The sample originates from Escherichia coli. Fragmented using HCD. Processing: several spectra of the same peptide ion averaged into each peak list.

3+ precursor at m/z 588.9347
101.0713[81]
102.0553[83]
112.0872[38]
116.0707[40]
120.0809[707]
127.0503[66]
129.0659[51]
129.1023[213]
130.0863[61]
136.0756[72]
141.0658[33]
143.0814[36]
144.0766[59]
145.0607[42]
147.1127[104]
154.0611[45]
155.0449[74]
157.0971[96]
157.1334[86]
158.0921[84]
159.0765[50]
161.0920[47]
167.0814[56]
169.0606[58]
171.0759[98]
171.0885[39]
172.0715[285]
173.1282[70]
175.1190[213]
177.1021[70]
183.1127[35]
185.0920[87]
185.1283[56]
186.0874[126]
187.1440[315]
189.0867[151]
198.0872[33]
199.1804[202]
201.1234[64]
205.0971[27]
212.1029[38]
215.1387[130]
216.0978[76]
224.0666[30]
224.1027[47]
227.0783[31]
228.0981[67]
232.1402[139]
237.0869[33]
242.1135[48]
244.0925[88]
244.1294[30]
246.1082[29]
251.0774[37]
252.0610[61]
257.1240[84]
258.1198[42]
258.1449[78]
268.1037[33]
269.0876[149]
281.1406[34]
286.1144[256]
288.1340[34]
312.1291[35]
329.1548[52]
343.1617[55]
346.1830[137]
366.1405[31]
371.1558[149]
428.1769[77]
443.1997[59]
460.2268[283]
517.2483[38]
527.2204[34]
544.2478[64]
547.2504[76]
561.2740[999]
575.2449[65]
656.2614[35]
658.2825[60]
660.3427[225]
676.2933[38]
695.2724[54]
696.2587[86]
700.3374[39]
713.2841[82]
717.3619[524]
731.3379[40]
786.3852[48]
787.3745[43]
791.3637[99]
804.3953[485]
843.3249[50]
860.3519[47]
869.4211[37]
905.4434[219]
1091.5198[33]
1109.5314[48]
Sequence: NGNPSGEGFTSGVTNNGR (confidence 99%)
Formula: C70H109N25O29; Share of listed intensity explained: 78%; Bonds covered: 14 of 17; Protein: Outer membrane porin C (ompC, P06996); Residues the ladder does not order: N1-G2, P4-G6
Fragment matches: y5 (561.2740), F immonium (120.0809), y7 (717.3619), y8 (804.3953), b2 (172.0715), y4 (460.2268), b3 (286.1144), y6 (660.3427), y9 (905.4434), y1 (175.1190), internal-GV-CO (129.1023), internal-TS (189.0867), internal-PSGE (371.1558), b3-NH3 (269.0876), y2 (232.1402), y3 (346.1830), internal-TS-H2O (171.0759), internal-GV (157.0971), internal-GEG (244.0925), internal-PS (185.0920), b8-NH3 (696.2587), y1-NH3 (158.0921), E immonium (102.0553), b8 (713.2841), internal-GVT (258.1449), internal-PSGEG (428.1769), internal-TN (216.0978), b2-NH3 (155.0449), internal-VT-CO (173.1282), internal-GF-CO (177.1021), internal-TSG-H2O (228.0981), internal-SG-H2O (127.0503), internal-PSGEGF (575.2449), internal-VT (201.1234), y5-NH3 (544.2478), y4-NH3 (443.1997), a2 (144.0766), internal-PS-H2O (167.0814), b8-H2O (695.2724), y3-NH3 (329.1548), b9-NH3 (843.3249), y8-H2O (786.3852), y11 (1109.5314), internal-PSG (242.1135), internal-TS-CO (161.0920), internal-PSG-H2O (224.1027), b9 (860.3519), b2-H2O (154.0611), y8-NH3 (787.3745), a3 (258.1198), internal-SG (145.0607), y15-H2O^2 (731.3379), y7-NH3 (700.3374), internal-NP (212.1029), R-NH3 immonium (112.0872), internal-VT-H2O (183.1127), b7 (656.2614), b6 (527.2204), y5^2 (281.1406), internal-TN-H2O (198.0872), y11-H2O (1091.5198), b3-H2O (268.1037), b4-NH3 (366.1405), internal-SGV (244.1294), internal-TSG (246.1082), internal-GF (205.0971)